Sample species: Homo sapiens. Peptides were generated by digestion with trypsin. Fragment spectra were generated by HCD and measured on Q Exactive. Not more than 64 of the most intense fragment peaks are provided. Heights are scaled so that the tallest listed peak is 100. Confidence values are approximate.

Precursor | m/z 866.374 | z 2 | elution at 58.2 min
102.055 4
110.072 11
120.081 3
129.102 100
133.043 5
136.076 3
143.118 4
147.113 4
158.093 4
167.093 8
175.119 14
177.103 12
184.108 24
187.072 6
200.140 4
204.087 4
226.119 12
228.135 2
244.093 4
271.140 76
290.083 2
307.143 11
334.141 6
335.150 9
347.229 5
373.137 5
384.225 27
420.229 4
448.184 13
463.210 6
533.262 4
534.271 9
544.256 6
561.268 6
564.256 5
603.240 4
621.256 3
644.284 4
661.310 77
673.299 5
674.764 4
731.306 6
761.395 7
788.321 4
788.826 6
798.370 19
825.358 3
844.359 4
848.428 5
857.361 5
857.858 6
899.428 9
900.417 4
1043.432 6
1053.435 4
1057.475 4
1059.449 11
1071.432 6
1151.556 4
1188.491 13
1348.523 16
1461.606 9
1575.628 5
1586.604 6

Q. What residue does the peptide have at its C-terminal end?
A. R (arginine).

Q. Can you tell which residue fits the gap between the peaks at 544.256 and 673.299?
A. The separation is 129.043, consistent with glutamate (E) at residue mass 129.043.

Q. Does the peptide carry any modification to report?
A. Yes, the peptide is modified: carbamidomethylation on the N-terminus, carbamidomethylation on C4, carbamidomethylation on C6 and carbamidomethylation on C12.

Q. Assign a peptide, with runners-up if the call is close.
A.
* [Carbamidomethyl]-VNLC[Carbamidomethyl]EC[Carbamidomethyl]THPTQC[Carbamidomethyl]R: good

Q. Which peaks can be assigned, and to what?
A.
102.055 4 imm(E)
110.072 11 imm(H)
120.081 3 unassigned
129.102 100 a1
133.043 5 imm(C(cam))
136.076 3 unassigned
143.118 4 unassigned
147.113 4 unassigned
158.093 4 y1-NH3
167.093 8 unassigned
175.119 14 y1
177.103 12 unassigned
184.108 24 unassigned
187.072 6 unassigned
200.140 4 internal NL-CO
204.087 4 unassigned
226.119 12 unassigned
228.135 2 internal NL
244.093 4 unassigned
271.140 76 b2
290.083 2 internal C[Carbamidomethyl]E
307.143 11 unassigned
334.141 6 unassigned
335.150 9 y2
347.229 5 unassigned
373.137 5 unassigned
384.225 27 b3
420.229 4 unassigned
448.184 13 unassigned
463.210 6 y3
533.262 4 unassigned
534.271 9 unassigned
544.256 6 b4
561.268 6 unassigned
564.256 5 y4
603.240 4 unassigned
621.256 3 unassigned
644.284 4 y5-NH3
661.310 77 y5
673.299 5 b5
674.764 4 y10^2
731.306 6 y11^2
761.395 7 unassigned
788.321 4 y12^2
788.826 6 y12^2 iso1
798.370 19 y6
825.358 3 unassigned
844.359 4 unassigned
848.428 5 unassigned
857.361 5 p-H2O^2
857.858 6 p-NH3^2
899.428 9 unassigned
900.417 4 unassigned
1043.432 6 unassigned
1053.435 4 b8-H2O
1057.475 4 unassigned
1059.449 11 y8
1071.432 6 b8
1151.556 4 unassigned
1188.491 13 y9
1348.523 16 y10
1461.606 9 y11
1575.628 5 unassigned
1586.604 6 unassigned

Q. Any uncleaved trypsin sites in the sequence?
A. No, none.

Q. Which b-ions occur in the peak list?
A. b2, b3, b4, b5 and b8.

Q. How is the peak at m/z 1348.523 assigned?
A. Peak at m/z 1348.523, assigned y10: the last 10 residues (CECTHPTQCR), charge 1+.

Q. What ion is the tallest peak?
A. It is a1 at m/z 129.102: the first residue (V), charge 1+, minus CO.